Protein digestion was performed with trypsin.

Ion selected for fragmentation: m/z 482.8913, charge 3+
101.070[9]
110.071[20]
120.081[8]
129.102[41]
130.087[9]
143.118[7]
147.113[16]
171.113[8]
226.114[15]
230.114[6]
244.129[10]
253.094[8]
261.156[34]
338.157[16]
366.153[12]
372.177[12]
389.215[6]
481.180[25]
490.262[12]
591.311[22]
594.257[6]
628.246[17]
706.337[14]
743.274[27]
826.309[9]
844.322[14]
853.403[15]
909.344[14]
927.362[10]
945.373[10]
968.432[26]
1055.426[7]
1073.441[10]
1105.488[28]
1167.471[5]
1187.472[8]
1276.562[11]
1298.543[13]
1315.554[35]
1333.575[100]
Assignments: y1 = 147.113 | y2 = 261.156 | y3 = 389.215 | y4 = 490.262 | y5 = 591.311 | y6 = 706.337 | y7 = 853.403 | y8 = 968.432 | y9 = 1105.488 | y11 = 1276.562 | y12 = 1333.575 | b2 = 171.113 | b6 = 594.257 | y1-H2O = 129.102 | y1-NH3 = 130.087 | y2-NH3 = 244.129 | y12-H2O = 1315.554 | a2 = 143.118 | int. TQ = 230.114 | int. HD = 253.094 | int. GGNH = 366.153 | imm. Q = 101.070 | imm. H = 110.071 | imm. F = 120.081
First choice: LGGNHDFDTTQNK
How sure: confident
PTMs: none | Formula: C60H91N19O23 | Monoisotopic mass: 1445.6535 Da | Explained intensity: 69% | Bond coverage: 11 of 12 | Residues whose order the peaks leave open: G3-N4